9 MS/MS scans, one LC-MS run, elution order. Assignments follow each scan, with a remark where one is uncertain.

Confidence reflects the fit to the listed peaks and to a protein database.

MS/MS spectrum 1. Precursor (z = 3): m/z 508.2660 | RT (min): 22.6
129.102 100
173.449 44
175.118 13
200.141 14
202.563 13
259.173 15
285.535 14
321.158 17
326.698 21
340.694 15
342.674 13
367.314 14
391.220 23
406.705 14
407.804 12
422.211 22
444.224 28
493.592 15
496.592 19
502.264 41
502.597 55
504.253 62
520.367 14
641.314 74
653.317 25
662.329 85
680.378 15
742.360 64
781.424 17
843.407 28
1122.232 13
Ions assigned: y1+ +R = 175.118; y4+ +NQS = 504.253; y5+ +H = 641.314; y5++ = 321.158; y6+ +T = 742.360; y7+ +T = 843.407; y7++ = 422.211; y11++ = 662.329; b2+ +AK = 200.141; b6+ = 680.378; b6++ = 340.694; b7+ +T = 781.424; b7++ = 391.220; y11-H2O++ = 653.317; a3+ = 259.173; parent-H2O+++ = 502.264; parent-NH3+++ = 502.597
Interpretation: AKSK(me)NHTTHNQSR (prob. 0.85) or something else (prob. 0.15)
PTMs: methylation on K4 | Intensity explained: 64% | Source protein: Large ribosomal subunit protein eL29 (RPL29, P47914) | Protein positions: 2-14 | Neutral mass: 1521.776 Da

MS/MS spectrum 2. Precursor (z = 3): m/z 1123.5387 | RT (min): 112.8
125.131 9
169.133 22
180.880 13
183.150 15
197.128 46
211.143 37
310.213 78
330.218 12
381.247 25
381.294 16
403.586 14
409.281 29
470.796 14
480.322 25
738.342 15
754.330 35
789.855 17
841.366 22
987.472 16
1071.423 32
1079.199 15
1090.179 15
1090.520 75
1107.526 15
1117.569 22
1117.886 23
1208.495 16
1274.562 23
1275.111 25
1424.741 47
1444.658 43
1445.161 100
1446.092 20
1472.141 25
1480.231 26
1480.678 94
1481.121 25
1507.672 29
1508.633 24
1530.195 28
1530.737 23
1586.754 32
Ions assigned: y7+ = 841.366; y10+ +HTE = 1208.495; y13+ +PTT = 1507.672; y13++ = 754.330; y14++ +A = 789.855; y25++ = 1445.161; y26++ +A = 1480.678; y27++ +V = 1530.195; y28++ +L = 1586.754; y29+++ +P = 1090.520; b2+ +VP = 197.128; b3+ +L = 310.213; b4+ +V = 409.281; b5+ +A = 480.322; y26-NH3++ = 1472.141; a2+ = 169.133; parent-NH3+++ = 1117.886; int. PL-CO = 183.150; int. PL = 211.143
Interpretation: VPLVAPEDLRDDIIEN(deam)APTTHTEEYSGEEK (prob. 0.70) or VPLVAPEDLR(cit)DDIIENAPTTHTEEYSGEEK (prob. 0.15) or something else (prob. 0.15)
Same sequence; the site is what is uncertain.
Source protein: Protein arginine N-methyltransferase 5 (PRMT5, O14744) | Protein positions: 155-184 | Neutral mass: 3367.594 Da

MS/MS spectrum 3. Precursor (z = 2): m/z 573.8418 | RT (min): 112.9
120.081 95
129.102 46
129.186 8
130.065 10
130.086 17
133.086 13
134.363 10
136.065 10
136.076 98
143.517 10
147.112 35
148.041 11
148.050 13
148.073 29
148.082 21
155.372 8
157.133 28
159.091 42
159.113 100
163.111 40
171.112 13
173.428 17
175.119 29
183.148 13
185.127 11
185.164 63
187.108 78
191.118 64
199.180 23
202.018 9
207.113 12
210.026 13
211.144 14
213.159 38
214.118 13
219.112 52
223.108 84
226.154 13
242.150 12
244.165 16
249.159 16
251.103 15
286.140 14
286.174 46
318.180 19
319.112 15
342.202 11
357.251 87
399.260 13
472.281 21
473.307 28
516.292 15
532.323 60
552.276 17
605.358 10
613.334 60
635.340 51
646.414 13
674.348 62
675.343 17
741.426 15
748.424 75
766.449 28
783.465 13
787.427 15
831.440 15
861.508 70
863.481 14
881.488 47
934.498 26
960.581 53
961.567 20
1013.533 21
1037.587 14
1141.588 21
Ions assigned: y1+ +K = 147.112; y3+ +PI = 357.251; y4+ +D = 472.281; y5+ +Y = 635.340; y5++ = 318.180; y6+ +I = 748.424; y7+ +L = 861.508; y8+ +V = 960.581; b2+ +SV = 187.108; b3+ +V = 286.174; b4+ +L = 399.260; y1-H2O+ = 129.102; y1-NH3+ = 130.086; a2+ = 159.113; imm(Y) = 136.076
Interpretation: SVVLIYDPIK (prob. 0.99)
PTMs: none | Intensity explained: 36% | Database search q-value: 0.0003 | Source protein: Eukaryotic translation initiation factor 3 subunit H (EIF3H, O15372) | Protein positions: 147-156 | Neutral mass: 1145.669 Da

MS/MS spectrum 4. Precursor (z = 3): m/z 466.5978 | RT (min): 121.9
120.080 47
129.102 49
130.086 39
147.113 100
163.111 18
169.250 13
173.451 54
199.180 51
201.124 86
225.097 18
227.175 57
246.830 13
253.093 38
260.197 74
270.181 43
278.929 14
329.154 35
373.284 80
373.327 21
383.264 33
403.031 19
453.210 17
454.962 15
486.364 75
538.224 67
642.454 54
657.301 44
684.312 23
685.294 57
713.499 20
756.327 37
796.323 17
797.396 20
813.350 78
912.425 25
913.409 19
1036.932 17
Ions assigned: y1+ +K = 147.113; y2+ +I = 260.197; y3+ +L = 373.284; y4+ +I = 486.364; y6+ +GV = 642.454; y7+ +A = 713.499; b5+ = 538.224; b6+ +F = 685.294; b7+ +A = 756.327; b8+ +G = 813.350; b9+ +V = 912.425; y1-H2O+ = 129.102; y1-NH3+ = 130.086; a2+ = 201.124; a6+ = 657.301; int. IL-CO = 199.180; int. DH-CO = 225.097; int. IL = 227.175; int. DH = 253.093; int. GVI = 270.181; int. GVIL = 383.264; imm(F) = 120.080
Interpretation: DLDHGFAGVILIK (prob. 0.99)
PTMs: none | Intensity explained: 79% | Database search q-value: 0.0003 | Source protein: F-actin-capping protein subunit beta (CAPZB, P47756) | Protein positions: 123-135 | Neutral mass: 1396.772 Da

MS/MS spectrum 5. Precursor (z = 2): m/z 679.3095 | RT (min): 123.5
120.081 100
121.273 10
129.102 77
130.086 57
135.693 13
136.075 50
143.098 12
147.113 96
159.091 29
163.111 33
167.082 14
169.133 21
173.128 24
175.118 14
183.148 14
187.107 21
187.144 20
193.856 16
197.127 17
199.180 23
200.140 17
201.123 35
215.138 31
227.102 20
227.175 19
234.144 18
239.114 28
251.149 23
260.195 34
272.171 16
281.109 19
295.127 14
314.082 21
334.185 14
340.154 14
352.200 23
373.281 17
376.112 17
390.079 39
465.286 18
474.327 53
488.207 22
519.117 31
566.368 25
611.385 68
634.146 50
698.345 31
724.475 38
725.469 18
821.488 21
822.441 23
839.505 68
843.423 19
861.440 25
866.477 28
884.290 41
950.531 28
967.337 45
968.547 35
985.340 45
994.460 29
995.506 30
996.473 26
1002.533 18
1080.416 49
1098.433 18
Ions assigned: y1+ +K = 147.113; y2+ +L = 260.195; y3+ +L = 373.281; y4+ +T = 474.327; y5+ +H = 611.385; y6+ +I = 724.475; y7+ +D = 839.505; y8+ +E = 968.547; b3+ +C(pyrocam)DM = 390.079; b4+ +E = 519.117; b5+ +D = 634.146; b7+ +IH = 884.290; b8+ +T = 985.340; b9+ +L = 1098.433; y1-H2O+ = 129.102; y1-NH3+ = 130.086; y7-H2O+ = 821.488; y8-H2O+ = 950.531; b8-H2O+ = 967.337; b9-H2O+ = 1080.416; int. TL-CO = 187.144; int. TL-H2O = 197.127; int. LL-CO = 199.180; int. TL = 215.138; int. LL = 227.175; int. HT = 239.114; int. IH = 251.149; int. IHT-H2O = 334.185; int. IHT = 352.200; int. IHTL = 465.286
Interpretation: C(pyrocam)DMEDIHTLLK (prob. 0.70) or something else (prob. 0.30)
Neutral mass: 1356.604 Da

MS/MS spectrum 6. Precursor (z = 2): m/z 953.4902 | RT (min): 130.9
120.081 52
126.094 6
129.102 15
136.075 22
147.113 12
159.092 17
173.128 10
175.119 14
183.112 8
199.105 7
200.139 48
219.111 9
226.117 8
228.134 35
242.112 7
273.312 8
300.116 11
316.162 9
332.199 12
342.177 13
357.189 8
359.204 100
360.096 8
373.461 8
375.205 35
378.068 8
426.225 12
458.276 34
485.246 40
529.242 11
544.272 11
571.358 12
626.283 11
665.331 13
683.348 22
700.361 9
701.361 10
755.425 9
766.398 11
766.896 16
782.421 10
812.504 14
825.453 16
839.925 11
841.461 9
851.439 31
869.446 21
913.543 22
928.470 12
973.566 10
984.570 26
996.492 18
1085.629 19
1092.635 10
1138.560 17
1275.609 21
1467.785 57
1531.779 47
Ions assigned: y1+ +R = 175.119; y3+ +PS = 359.204; y4+ +V = 458.276; y5+ +L = 571.358; y7+ +QL = 812.504; y8+ +T = 913.543; y9+ +A = 984.570; y10+ +T = 1085.629; y14+ = 1531.779; y14++ = 766.398; y15++ +F = 839.925; b2+ +NL = 228.134; b3+ +F = 375.205; y3-NH3+ = 342.177; y14-CH4SO+ = 1467.785; b3-H2O+ = 357.189; a2+ = 200.139; imm(F) = 120.081; y14++ iso1 = 766.896
Interpretation: NLFPDSM(ox)TATQLLVPSR (prob. 0.99)
PTMs: oxidation on M7 | Intensity explained: 53% | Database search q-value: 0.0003 | Source protein: RNA-binding protein 39 (RBM39, Q14498) | Protein positions: 513-529 | Neutral mass: 1904.966 Da

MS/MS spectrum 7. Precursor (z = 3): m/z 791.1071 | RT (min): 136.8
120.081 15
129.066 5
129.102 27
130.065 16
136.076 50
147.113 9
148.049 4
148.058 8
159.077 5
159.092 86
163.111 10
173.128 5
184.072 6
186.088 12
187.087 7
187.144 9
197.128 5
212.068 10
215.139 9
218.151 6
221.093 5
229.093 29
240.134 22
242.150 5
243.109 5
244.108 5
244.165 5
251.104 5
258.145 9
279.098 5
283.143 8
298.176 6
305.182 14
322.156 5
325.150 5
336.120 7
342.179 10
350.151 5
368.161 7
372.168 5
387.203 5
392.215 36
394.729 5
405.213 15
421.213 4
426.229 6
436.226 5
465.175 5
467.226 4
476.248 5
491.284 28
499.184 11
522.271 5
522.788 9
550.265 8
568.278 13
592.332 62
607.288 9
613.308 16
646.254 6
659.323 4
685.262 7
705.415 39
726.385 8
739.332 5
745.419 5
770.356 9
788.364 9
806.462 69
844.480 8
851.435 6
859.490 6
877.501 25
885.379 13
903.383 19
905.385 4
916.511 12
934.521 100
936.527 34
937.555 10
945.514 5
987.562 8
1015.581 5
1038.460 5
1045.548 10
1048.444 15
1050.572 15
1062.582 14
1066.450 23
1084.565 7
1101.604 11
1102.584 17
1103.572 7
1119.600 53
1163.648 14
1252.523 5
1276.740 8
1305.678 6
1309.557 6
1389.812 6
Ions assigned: y1+ +K = 147.113; y6+ = 476.248; y7+ +H = 613.308; y8+ +L = 726.385; y10+ +PL = 936.527; y11+ +N = 1050.572; y12+ +L = 1163.648; y13+ +L = 1276.740; y14+ +L = 1389.812; y17++ +SLQ = 859.490; y21++ = 1015.581; b2+ +NN = 229.093; b3+ +L = 342.179; y1-H2O+ = 129.102; b2-NH3+ = 212.068; b3-NH3+ = 325.150
Interpretation: NNLGPSASLQLLLNPLLHGSAGGK (prob. 0.90)
PTMs: none | Intensity explained: 15% | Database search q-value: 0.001 | Source protein: Ribonucleoprotein PTB-binding 1 (RAVER1, Q8IY67) | Protein positions: 335-358 | Neutral mass: 2370.299 Da

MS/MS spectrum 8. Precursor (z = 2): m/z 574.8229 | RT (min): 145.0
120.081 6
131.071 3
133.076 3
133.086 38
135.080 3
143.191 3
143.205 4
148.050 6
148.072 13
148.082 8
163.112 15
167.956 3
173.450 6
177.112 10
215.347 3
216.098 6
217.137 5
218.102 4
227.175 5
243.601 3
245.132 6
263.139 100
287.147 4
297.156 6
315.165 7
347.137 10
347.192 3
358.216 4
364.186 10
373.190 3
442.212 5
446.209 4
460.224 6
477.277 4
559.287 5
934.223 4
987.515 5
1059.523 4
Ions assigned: y2+ +PF = 263.139; y3+ +T = 364.186; y4+ +L = 477.277; b3+ +VSQ = 315.165; b4+ +M = 446.209; b5+ +L = 559.287; b3-H2O+ = 297.156; int. SQ = 216.098; int. ML-CO = 217.137; int. LI = 227.175; int. ML = 245.132; int. SQM = 347.137; int. MLI = 358.216; int. QML = 373.190; int. SQML = 460.224; imm(F) = 120.081
Interpretation: VSQMLILTPF (prob. 0.99)
PTMs: none | Intensity explained: 56% | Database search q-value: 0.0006 | Source protein: Histone acetyltransferase type B catalytic subunit (HAT1, O14929) | Protein positions: 238-247 | Neutral mass: 1147.631 Da

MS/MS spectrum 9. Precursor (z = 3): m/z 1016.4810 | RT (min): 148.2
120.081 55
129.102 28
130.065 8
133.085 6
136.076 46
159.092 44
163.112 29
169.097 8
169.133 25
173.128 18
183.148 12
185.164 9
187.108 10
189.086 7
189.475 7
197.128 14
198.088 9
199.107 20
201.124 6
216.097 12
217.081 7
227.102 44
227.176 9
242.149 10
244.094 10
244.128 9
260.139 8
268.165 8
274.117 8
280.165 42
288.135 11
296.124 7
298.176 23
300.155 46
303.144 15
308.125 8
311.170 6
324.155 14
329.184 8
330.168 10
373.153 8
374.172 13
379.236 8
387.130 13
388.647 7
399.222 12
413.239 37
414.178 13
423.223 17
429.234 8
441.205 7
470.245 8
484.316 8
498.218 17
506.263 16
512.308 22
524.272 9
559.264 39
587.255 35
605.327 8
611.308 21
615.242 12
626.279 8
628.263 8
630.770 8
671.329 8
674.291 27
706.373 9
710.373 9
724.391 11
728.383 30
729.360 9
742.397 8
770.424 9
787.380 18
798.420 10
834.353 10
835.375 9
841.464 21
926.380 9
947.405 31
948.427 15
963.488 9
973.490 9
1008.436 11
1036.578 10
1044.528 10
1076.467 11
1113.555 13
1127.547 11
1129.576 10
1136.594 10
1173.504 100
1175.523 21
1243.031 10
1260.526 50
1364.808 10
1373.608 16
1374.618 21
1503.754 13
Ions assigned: y2+ +HF = 303.144; y5+ +GAQ = 559.264; y6+ +D = 674.291; y7+ +L = 787.380; y8+ +C(cam) = 947.405; y10+ +PE = 1173.504; y10++ = 587.255; y11+ +S = 1260.526; y11++ = 630.770; y12+ +L = 1373.608; b3+ +ADI = 300.155; b4+ +I = 413.239; b5+ +V = 512.308; b7+ +SE = 728.383; b8+ +L = 841.464; y3-NH3+ = 414.178; b7-H2O+ = 710.373; a5+ = 484.316; int. DGA = 244.094; int. LSP-H2O = 280.165; int. LSP = 298.176; int. SEL = 330.168; int. IVSE = 429.234; int. PEC(cam)LD = 615.242; imm(F) = 120.081; y12+ iso1 = 1374.618
Interpretation: ADIIVSELLGSFADNELSPEC(cam)LDGAQHF (prob. 0.99)
PTMs: carbamidomethylation on C21 | Intensity explained: 44% | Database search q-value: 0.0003 | Source protein: Protein arginine N-methyltransferase 5 (PRMT5, O14744) | Protein positions: 429-456 | Neutral mass: 3046.421 Da

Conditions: The analysed material came from Homo sapiens. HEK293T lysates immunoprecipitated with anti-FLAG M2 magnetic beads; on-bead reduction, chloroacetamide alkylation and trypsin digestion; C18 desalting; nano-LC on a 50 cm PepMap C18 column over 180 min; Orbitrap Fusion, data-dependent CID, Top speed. Conditions of this sample: strain: HEK293T; material: cells; genotype: 3x-FLAG empty vector; treatment: anti-FLAG pull-down; extract: anti-FLAG immunoprecipitation. Digestion: trypsin. MS/MS on Orbitrap Fusion, fragmentation by HCD.